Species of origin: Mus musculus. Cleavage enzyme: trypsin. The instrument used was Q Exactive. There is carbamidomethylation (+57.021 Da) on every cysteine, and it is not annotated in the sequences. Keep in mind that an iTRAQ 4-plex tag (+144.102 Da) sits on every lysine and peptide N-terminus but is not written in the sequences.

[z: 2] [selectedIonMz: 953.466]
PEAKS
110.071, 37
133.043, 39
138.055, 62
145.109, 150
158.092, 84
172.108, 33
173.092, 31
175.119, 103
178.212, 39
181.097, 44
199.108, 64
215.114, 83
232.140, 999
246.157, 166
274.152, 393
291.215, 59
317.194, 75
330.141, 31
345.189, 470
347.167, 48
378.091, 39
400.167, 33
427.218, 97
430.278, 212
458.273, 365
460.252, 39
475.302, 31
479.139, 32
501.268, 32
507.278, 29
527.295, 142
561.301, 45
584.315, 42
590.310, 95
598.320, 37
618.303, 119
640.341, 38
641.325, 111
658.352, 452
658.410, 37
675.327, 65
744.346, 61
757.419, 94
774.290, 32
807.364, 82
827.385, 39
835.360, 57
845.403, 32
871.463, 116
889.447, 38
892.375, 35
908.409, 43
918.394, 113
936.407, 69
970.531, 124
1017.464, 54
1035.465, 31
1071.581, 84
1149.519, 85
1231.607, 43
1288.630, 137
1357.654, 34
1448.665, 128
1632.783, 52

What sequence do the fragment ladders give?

The precursor m/z of 953.466 at charge 2+ translates to a neutral mass of 1904.917 Da.

y series from the C-terminal end, starting value H2O + H+ (19.018):
y1 175.119: +156.101 = R
y2 232.140: +57.021 = G
y3 347.167: +115.027 = D
y4 460.252: +113.085 = L/I
y5 561.301: +101.049 = T
y6 658.352: +97.051 = P
y7 757.419: +99.067 = V
y8 871.463: +114.044 = N
y9 970.531: +99.068 = V
y10 1071.581: +101.050 = T
y11 1231.607: +160.026 = C(+57.02)
y12 1288.630: +57.023 = G
y13 1448.665: +160.035 = C(+57.02)
y15 1632.783: +184.118 = possibly A + L/I (order not shown)
What is left from the last y ion to MH+: 273.14 = E with the terminal +144.10

b fragments, read from the N-terminus, starting with one proton (1.007):
b1 274.152: +273.145 = E with the terminal +144.10
b2 345.189: +71.037 = A
b3 458.273: +113.084 = L/I
b4 618.303: +160.030 = C(+57.02)
b5 675.327: +57.024 = G
b6 835.360: +160.033 = C(+57.02)
b7 936.407: +101.047 = T
b8 1035.465: +99.058 = V
b9 1149.519: +114.054 = N

The peptide EALCGCTVNVPTLDGR is the match, with a theoretical mass of 1904.921 Da. Caveat: nothing in these steps tells L from I.

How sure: 0.99
Interpreted peaks: y1 (175.12) | y2 (232.14) | y3 (347.17) | y4 (460.25) | y5 (561.30) | y6 (658.35) | y7 (757.42) | y8 (871.46) | y9 (970.53) | y10 (1071.58) | y11 (1231.61) | y12 (1288.63) | y13 (1448.67) | y15 (1632.78) | b1 (274.15) | b2 (345.19) | b3 (458.27) | b4 (618.30) | b5 (675.33) | b6 (835.36) | b7 (936.41) | b8 (1035.47) | b9 (1149.52) | y1-NH3 (158.09) | y2-NH3 (215.11) | y3-NH3 (330.14) | y6-H2O (640.34) | y6-NH3 (641.33) | b7-H2O (918.39) | b8-H2O (1017.46) | a1 (246.16) | a2 (317.19) | a3 (430.28) | a4 (590.31) | a6 (807.36) | a7 (908.41) | internal PT-H2O (181.10) | internal PT (199.11) | internal CGC (378.09) | internal PTLD (427.22) | internal CGCT (479.14) | C(cam) immonium (133.04) | whole tag (145.11)